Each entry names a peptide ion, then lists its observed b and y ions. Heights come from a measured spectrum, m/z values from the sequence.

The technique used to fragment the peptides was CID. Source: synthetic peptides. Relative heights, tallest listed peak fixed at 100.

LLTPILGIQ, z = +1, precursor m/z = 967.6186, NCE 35
    (317.182, 1%) (y(3))
    (425.276, 4%) (b(4))
    (430.266, 13%) (y(4))
    (538.360, 8%) (b(5))
    (640.403, 76%) (y(6))
    (651.444, 22%) (b(6))
    (708.465, 40%) (b(7))
    (741.451, 32%) (y(7))
    (821.549, 100%) (b(8))

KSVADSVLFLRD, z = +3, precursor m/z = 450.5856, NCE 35
    (134.045, 2%) (y(1))
    (275.653, 29%) (y(4)^2+)
    (290.146, 10%) (y(2))
    (294.653, 2%) (b(6)^2+)
    (332.195, 70%) (y(5)^2+)
    (344.187, 20%) (b(7)^2+)
    (381.729, 2%) (y(6)^2+)
    (400.729, 46%) (b(8)^2+)
    (403.230, 39%) (y(3))
    (474.263, 19%) (b(9)^2+)
    (501.267, 1%) (b(5))
    (530.805, 8%) (b(10)^2+)
    (550.298, 100%) (y(4))
    (588.299, 14%) (b(6))
    (608.856, 31%) (b(11)^2+)
    (663.382, 39%) (y(5))
    (687.367, 72%) (b(7))
    (800.451, 17%) (b(8))

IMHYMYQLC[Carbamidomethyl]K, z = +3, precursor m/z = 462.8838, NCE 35
    (147.113, 2%) (y(1))
    (210.617, 2%) (y(3)^2+)
    (245.132, 2%) (b(2))
    (274.647, 6%) (y(4)^2+)
    (307.143, 10%) (y(2))
    (338.651, 9%) (b(5)^2+)
    (356.178, 20%) (y(5)^2+)
    (382.191, 18%) (b(3))
    (420.228, 100%) (y(3))
    (421.699, 3%) (y(6)^2+)
    (484.212, 27%) (b(7)^2+)
    (503.230, 5%) (y(7)^2+)
    (540.754, 5%) (b(8)^2+)
    (545.254, 5%) (b(4))
    (548.286, 59%) (y(4))
    (571.760, 16%) (y(8)^2+)
    (620.769, 3%) (b(9)^2+)
    (637.280, 37%) (y(9)^2+)
    (676.295, 27%) (b(5))
    (711.349, 24%) (y(5))
    (839.358, 11%) (b(6))
    (842.390, 1%) (y(6))
    (967.416, 3%) (b(7))

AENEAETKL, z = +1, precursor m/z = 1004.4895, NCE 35
    (315.130, 25%) (b(3))
    (361.245, 30%) (y(3))
    (444.173, 39%) (b(4))
    (490.287, 26%) (y(4))
    (515.210, 28%) (b(5))
    (561.324, 48%) (y(5))
    (644.252, 80%) (b(6))
    (690.367, 10%) (y(6))
    (745.300, 100%) (b(7))
    (804.410, 77%) (y(7))
    (873.395, 29%) (b(8))

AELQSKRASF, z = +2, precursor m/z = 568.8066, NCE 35
    (201.087, 8%) (b(2))
    (253.118, 2%) (y(2))
    (314.171, 5%) (b(3))
    (329.182, 2%) (b(6)^2+)
    (407.233, 3%) (b(7)^2+)
    (412.225, 5%) (y(7)^2+)
    (442.230, 3%) (b(4))
    (442.751, 7%) (b(8)^2+)
    (468.767, 100%) (y(8)^2+)
    (480.257, 16%) (y(4))
    (486.267, 12%) (b(9)^2+)
    (529.262, 5%) (b(5))
    (533.288, 9%) (y(9)^2+)
    (608.352, 12%) (y(5))
    (695.383, 49%) (y(6))
    (813.458, 4%) (b(7))
    (823.442, 18%) (y(7))
    (884.495, 2%) (b(8))
    (936.526, 10%) (y(8))

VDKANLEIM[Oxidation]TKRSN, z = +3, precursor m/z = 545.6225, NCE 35
    (215.103, 6%) (b(2))
    (343.198, 6%) (b(3))
    (376.194, 5%) (y(3))
    (414.235, 11%) (b(4))
    (433.232, 35%) (y(7)^2+)
    (497.753, 16%) (y(8)^2+)
    (504.289, 8%) (y(4))
    (515.766, 13%) (b(9)^2+)
    (528.278, 40%) (b(5))
    (554.295, 6%) (y(9)^2+)
    (605.337, 10%) (y(5))
    (611.316, 21%) (y(10)^2+)
    (630.337, 2%) (b(11)^2+)
    (641.362, 5%) (b(6))
    (646.835, 100%) (y(11)^2+)
    (708.387, 2%) (b(12)^2+)
    (710.882, 50%) (y(12)^2+)
    (752.372, 11%) (y(6))
    (768.396, 24%) (y(13)^2+)
    (770.404, 21%) (b(7))
    (865.456, 5%) (y(7))
    (883.488, 3%) (b(8))

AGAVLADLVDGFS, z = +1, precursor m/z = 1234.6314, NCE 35
    (483.293, 1%) (b(6))
    (598.320, 3%) (b(7))
    (637.319, 2%) (y(6))
    (711.404, 11%) (b(8))
    (752.346, 3%) (y(7))
    (810.472, 20%) (b(9))
    (925.499, 12%) (b(10))
    (936.467, 3%) (y(9))
    (982.520, 13%) (b(11))
    (1035.536, 2%) (y(10))
    (1129.589, 100%) (b(12))

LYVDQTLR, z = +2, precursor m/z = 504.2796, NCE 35
    (175.119, 2%) (y(1))
    (277.155, 39%) (b(2))
    (288.203, 2%) (y(2))
    (366.206, 3%) (y(6)^2+)
    (376.223, 9%) (b(3))
    (389.251, 4%) (y(3))
    (447.738, 3%) (y(7)^2+)
    (491.250, 4%) (b(4))
    (517.309, 7%) (y(4))
    (619.309, 2%) (b(5))
    (632.336, 31%) (y(5))
    (720.356, 1%) (b(6))
    (731.405, 100%) (y(6))
    (833.440, 2%) (b(7))
    (894.468, 4%) (y(7))